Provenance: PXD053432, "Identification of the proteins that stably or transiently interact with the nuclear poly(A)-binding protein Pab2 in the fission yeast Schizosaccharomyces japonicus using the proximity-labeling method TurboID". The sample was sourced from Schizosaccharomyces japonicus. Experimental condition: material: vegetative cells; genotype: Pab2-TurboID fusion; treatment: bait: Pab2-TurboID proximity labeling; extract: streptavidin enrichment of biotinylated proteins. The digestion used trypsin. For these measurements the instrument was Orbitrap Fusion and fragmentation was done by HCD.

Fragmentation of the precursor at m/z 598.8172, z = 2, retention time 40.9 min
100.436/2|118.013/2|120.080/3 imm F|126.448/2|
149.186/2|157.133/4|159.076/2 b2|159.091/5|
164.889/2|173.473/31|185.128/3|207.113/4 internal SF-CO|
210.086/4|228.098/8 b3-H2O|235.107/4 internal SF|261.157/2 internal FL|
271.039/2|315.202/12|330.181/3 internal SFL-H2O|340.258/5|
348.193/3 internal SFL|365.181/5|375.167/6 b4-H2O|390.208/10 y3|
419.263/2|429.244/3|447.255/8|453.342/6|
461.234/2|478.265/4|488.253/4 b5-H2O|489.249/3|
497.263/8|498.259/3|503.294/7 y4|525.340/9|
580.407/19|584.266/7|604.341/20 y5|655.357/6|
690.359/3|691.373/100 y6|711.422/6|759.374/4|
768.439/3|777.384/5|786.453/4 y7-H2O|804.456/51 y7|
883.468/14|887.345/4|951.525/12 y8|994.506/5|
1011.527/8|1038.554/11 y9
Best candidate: GTSFLSTISQR (near certain, 99%)
Modifications: none | Molecular formula: C51H85N15O18 | Bond coverage: 7 of 10 | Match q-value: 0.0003 | Observed mass: 1195.620 Da